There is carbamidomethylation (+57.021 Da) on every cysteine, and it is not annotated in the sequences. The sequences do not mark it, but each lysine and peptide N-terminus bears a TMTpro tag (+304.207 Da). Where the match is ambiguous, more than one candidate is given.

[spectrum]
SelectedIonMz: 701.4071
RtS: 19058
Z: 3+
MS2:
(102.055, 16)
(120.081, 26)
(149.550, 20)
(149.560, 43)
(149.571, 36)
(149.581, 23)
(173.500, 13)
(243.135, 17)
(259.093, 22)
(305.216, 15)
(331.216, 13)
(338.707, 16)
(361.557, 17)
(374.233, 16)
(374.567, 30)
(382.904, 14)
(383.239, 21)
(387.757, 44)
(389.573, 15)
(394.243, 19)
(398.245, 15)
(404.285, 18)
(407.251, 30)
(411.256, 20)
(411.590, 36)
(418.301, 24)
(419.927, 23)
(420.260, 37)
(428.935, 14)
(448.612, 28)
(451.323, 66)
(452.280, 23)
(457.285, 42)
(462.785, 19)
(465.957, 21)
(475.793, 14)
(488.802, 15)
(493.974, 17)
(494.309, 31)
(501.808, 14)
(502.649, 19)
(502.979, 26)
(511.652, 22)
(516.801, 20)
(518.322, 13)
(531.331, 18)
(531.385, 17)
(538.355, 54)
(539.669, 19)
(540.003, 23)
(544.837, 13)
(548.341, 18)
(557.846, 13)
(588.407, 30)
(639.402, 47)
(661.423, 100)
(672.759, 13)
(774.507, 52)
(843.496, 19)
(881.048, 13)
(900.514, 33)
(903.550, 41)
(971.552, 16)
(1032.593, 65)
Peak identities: y1+ = 451.323, y2+ = 538.355, y3+ = 639.402, y5+ = 843.496, y6+ = 900.514, y7+ = 971.552, b1+ = 404.285, b3+ = 548.341, b4+ = 661.423, b5+ = 774.507, b6+ = 903.550, b7+ = 1032.593, immonium E = 102.055, immonium F = 120.081, intact tag = 305.216
Peptide: VSGLLEEVAGGFTSK (prob. 99%)
Modifications: only the fixed ones
Chemical formula: C82[13C]14H158N18[15N]4O29
Calculated monoisotopic mass: 2101.1916 Da
Matched intensity: 36%
Bond coverage: 12 of 14
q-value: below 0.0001
Source protein: DNA mismatch repair protein Msh6 (Msh6, P54276)
Location: 868-882
Order not fixed by the main ion series: S2-G3, G11-F12

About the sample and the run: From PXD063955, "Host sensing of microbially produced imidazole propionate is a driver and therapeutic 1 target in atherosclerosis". Sampled organism(s): Mus musculus. Peptides were generated by digestion with trypsin. Which instrument and fragmentation? Orbitrap Fusion and HCD.